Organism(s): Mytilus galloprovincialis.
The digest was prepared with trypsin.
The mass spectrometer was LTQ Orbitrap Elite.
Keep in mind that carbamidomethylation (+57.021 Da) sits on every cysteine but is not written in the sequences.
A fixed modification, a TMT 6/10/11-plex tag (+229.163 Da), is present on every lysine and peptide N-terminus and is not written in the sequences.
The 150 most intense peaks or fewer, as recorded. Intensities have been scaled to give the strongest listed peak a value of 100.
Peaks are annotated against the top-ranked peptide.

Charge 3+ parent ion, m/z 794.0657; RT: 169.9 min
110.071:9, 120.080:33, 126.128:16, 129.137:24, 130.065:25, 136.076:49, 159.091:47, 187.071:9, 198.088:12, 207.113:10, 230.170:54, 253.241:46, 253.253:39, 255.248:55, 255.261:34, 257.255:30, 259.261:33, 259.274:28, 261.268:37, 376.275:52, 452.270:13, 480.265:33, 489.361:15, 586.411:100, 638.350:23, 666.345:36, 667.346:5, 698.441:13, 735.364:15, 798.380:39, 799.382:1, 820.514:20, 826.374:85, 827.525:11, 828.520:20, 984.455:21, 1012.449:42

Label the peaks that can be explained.
376.275 (y_1 +K), 489.361 (y_2 +L), 586.411 (y_3 +P), 820.514 (y_5 +SF), 480.265 (b_2 +SY), 666.345 (b_3 +W), 826.374 (b_4 +C), 1012.449 (b_5 +W), 452.270 (a_2), 638.350 (a_3), 798.380 (a_4), 984.455 (a_5), 187.071 (int. GE), 120.080 (immonium F), 136.076 (immonium Y), 159.091 (immonium W), 230.170 (intact tag), 126.128 (reporter ion), 129.137 (reporter ion), 667.346 (b_3 M+1), 799.382 (a_4 M+1)

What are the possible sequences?
SYWCWYAGEQSFPLK
Assignment confidence: near certain, 99%

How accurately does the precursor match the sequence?
Compared with the calculated m/z (794.0661), the error amounts to -0.5 ppm.

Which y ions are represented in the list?
y1, y2, y3 and y5.

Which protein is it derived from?
Uncharacterized protein (MGAL_10B037682, A0A8B6CUW7), residues 27 to 41.

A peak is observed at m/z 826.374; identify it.
m/z 826.374 = b_4; the first 4 residues (SYWC), charge 1+.